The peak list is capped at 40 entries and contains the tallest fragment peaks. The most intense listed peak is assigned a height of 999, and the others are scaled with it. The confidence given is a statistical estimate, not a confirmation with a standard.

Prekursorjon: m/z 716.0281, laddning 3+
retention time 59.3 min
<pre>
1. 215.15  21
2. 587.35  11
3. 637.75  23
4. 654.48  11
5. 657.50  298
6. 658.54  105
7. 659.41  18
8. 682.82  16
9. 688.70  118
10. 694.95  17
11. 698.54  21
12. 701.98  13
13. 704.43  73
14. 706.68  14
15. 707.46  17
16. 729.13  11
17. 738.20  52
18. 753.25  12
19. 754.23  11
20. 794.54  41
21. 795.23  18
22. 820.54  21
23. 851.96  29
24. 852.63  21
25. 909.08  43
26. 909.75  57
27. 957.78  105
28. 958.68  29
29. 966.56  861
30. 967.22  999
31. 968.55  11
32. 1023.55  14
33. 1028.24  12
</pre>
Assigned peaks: y8 at 820.54, y12++ at 637.75, y13++ +T at 688.70, y14++ +V at 738.20, y15++ +L at 794.54, y16++ +D at 851.96, y17++ +N at 909.08, y18++ +D at 966.56, b2 +TI at 215.15, y18-H2O++ or y18-NH3++ at 957.78
Putative IDs:
  TIDNDLVTTDHTPGYGSVIK	90%
Error: +1.6 ppm | Intensity explained: 42% | Bonds covered: 8 of 19 | Observed mass: 2145.062 Da | Order not fixed by the main ion series: T1-I2, T9-T12, P13-K20

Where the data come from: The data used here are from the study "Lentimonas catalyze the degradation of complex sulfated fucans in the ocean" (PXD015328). Sample conditions: organism: Lentimonas sp; material: cells; extract: soluble proteins, in-gel tryptic digest. For digestion, trypsin was used. The instrument in this experiment was LTQ Orbitrap; ions were fragmented by CID. MS2 resolution: low (0.5 m/z tolerance).